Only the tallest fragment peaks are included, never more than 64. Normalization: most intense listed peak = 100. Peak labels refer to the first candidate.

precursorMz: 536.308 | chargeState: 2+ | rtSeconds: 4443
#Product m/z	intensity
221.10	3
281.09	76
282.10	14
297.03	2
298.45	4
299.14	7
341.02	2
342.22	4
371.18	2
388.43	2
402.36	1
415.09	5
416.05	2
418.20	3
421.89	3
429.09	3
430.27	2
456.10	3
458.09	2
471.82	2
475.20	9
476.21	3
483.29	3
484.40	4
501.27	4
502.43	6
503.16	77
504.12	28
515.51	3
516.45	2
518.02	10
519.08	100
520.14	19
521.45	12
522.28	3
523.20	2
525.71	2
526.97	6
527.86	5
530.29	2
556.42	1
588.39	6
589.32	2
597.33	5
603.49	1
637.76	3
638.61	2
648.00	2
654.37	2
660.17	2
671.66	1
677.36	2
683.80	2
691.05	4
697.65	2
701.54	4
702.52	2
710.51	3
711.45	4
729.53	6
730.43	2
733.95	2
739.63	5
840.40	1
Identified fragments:
475.20 → y4
588.39 → y5
597.33 → b6
484.40 → b5
701.54 → y6
476.21 → y4 13C
418.20 → y3
589.32 → y5 13C
371.18 → b4
654.37 → b7
702.52 → y6 13C
Peptide: DAALLLGWGR (0.90)
PTMs: none | Calculated mass: 1070.5873 Da | Intensity explained: 8% | Backbone bonds with an ion: 4 of 9 | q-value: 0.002 | Neutral mass: 1070.601 Da | Order taken from the database: D1-L4, W8-R10

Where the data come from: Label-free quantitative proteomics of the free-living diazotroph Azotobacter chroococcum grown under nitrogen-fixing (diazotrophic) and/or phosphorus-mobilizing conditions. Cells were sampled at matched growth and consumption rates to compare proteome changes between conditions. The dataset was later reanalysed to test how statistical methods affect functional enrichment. Conditions of this sample: organism: Azotobacter chroococcum; strain: NCIMB 8003; material: cells. Protein digestion was performed with trypsin. Instrument: Orbitrap Fusion, CID. Fragment tolerance: 0.5 m/z.